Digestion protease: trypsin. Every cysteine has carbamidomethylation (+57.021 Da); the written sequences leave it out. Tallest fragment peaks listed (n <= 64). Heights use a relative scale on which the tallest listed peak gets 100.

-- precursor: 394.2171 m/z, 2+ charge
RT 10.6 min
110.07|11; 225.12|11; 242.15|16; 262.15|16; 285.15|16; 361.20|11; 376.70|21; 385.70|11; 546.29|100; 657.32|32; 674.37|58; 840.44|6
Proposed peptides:
1) LQGQVDK (confidence 0.99)
Chemical formula: C33H58N10O12
Monoisotopic mass: 786.4236 Da
Share of listed intensity explained: 88%
Precursor neutral mass: 786.420 Da
Peak assignments: 262.15 -> y2; 361.20 -> y3; 546.29 -> y5; 674.37 -> y6; 242.15 -> b2; 657.32 -> y6-NH3; 225.12 -> b2-NH3; 385.70 -> precursor-NH3++; 285.15 -> internal GQV